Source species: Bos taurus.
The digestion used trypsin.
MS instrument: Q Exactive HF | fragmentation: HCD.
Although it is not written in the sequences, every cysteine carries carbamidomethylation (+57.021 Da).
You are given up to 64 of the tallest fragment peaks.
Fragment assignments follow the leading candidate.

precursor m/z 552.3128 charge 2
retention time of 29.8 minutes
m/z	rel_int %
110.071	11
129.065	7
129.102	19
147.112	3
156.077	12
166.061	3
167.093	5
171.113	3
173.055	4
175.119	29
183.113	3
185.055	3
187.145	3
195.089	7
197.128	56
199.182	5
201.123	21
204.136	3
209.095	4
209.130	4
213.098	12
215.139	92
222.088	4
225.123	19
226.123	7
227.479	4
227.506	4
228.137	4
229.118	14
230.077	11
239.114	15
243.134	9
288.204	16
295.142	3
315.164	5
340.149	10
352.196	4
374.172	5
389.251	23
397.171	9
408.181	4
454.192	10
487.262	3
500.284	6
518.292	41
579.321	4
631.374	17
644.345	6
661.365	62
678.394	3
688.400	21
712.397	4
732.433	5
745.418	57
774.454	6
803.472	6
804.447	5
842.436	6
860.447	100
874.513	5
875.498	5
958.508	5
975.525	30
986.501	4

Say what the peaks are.
y(1) = 175.119, y(2) = 288.204, y(5) = 661.365, y(6) = 774.454, y(8) = 975.525, y(5)-NH3 = 644.345, y(8)-NH3 = 958.508, b(2)-NH3 = 226.123

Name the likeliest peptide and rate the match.
  KNSIPFELR 99%

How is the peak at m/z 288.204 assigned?
m/z: 288.204 | Ion: y(2) | Description: the last 2 residues (LR), charge 1+